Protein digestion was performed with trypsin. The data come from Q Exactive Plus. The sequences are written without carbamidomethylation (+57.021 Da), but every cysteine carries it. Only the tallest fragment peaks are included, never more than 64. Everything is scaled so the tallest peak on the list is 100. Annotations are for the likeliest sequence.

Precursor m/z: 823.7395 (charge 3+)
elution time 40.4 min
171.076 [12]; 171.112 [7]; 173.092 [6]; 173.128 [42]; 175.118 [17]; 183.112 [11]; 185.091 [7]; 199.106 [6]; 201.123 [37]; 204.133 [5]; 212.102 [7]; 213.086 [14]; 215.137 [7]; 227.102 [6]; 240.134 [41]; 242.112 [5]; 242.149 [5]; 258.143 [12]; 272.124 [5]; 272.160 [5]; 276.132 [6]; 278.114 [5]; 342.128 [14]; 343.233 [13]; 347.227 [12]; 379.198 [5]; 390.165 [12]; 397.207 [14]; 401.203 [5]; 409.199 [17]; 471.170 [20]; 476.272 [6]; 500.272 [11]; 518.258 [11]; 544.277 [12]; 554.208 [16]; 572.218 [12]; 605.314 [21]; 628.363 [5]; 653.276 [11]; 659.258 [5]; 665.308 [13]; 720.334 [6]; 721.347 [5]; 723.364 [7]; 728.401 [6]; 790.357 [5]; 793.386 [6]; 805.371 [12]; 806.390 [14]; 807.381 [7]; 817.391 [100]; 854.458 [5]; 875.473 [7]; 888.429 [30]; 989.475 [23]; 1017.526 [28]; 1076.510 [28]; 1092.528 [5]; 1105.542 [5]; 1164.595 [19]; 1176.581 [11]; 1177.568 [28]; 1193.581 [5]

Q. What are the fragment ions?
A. 817.391: y7, 173.128: a2, 240.134: b3-H2O, 201.123: b2, 888.429: y8, 1017.526: b9, 1177.568: y11, 1076.510: y10, 989.475: y9, 605.314: y5, 471.170: internal-PDEE, 1164.595: b10, 409.199: y7^2, 213.086: internal-PD, 342.128: internal-PDE, 390.165: internal-PEY, 347.227: y3, 258.143: b3, 572.218: internal-PDEET, 183.112: b2-H2O, 1176.581: y21-H2O^2, 500.272: b5, 518.258: internal-KPEY, 185.091: internal-PD-CO, 171.112: internal-GL, 276.132: internal-FQ, 720.334: y6, 199.106: internal-PE-CO, 227.102: internal-PE, 173.092: internal-TA, 476.272: y4, 401.203: internal-TGLE, 272.160: internal-TGL, 854.458: b8, 628.363: b6

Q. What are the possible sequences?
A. VTGLEKPEYFQTSTAPDEETVK [high]

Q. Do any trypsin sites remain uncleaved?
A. Zero missed sites.

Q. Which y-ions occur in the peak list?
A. y3, y4, y5, y6, y7, y8, y9, y10 and y11.